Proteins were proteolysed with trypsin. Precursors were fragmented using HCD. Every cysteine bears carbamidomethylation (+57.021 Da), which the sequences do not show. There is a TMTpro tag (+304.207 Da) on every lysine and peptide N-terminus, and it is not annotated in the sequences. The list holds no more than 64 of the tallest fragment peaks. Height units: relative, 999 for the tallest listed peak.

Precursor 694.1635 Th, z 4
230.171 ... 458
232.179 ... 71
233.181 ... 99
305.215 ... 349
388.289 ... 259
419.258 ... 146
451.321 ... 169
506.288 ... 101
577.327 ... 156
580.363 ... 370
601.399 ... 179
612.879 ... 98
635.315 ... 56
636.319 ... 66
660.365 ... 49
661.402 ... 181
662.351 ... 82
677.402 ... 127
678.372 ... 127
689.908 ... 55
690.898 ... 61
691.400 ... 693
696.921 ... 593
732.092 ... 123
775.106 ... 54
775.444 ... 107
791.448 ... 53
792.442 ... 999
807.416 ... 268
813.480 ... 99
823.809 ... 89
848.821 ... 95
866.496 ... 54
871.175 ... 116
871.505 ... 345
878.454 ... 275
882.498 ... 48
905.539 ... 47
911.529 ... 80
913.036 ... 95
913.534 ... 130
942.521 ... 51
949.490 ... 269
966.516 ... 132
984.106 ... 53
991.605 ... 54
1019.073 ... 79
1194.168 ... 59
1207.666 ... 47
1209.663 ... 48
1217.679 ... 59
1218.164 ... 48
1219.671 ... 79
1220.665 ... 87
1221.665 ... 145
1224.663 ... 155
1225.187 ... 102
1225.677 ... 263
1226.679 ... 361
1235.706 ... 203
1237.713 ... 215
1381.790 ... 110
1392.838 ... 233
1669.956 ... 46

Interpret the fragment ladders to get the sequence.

Precursor record: m/z 694.1635 | charge 4+ | neutral mass 2772.625 Da.

The y series goes from the C-terminus, and its starting value is water plus a proton (19.018):
y1 451.321: +432.303 = K(+304.21)
y2 580.363: +129.042 = E
y4 792.442: +212.079 = a gap (could be D + P, in either order)
y(n) 1392.838: +600.396 = a gap, not read here
What remains between the final y ion and the whole peptide (MH+)? 1380.79 = a gap, not read here

b ions, from the N-terminus, starting at a proton (1.007):
b1 419.258: +418.251 = N with the terminal +304.21
b2 506.288: +87.030 = S
b3 577.327: +71.039 = A
b4 678.372: +101.045 = T
b5 807.416: +129.044 = E
b6 878.454: +71.038 = A
b7 949.490: +71.036 = A
b8 1381.790: +432.300 = K(+304.21)

What the steps support is NSATEAAK[gap 600.396][gap 212.079]EK; they leave the rest open.

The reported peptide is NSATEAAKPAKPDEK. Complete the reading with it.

Gap 600.396 -> PAK(tmtpro) (600.392)
Gap 212.079 -> PD (212.080)
Whole peptide: calculated 2772.613 Da, measured 2772.625.

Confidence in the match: 0.99
Annotation:
| m/z | ion |
|---|---|
| 451.321 | y1 |
| 580.363 | y2 |
| 792.442 | y4 |
| 612.879 | y5^2 |
| 1392.838 | y7 |
| 696.921 | y7^2 |
| 984.106 | y10^2 |
| 419.258 | b1 |
| 506.288 | b2 |
| 577.327 | b3 |
| 678.372 | b4 |
| 807.416 | b5 |
| 878.454 | b6 |
| 949.490 | b7 |
| 1381.790 | b8 |
| 691.400 | b8^2 |
| 775.444 | b10^2 |
| 991.605 | b11^2 |
| 661.402 | b11^3 |
| 732.092 | b13^3 |
| 775.106 | b14^3 |
| 660.365 | b4-H2O |
| 689.908 | precursor-NH3^4 |
| 601.399 | internal AKP |
| 813.480 | internal PAKPD |
| 942.521 | internal PAKPDE |
| 305.215 | whole tag |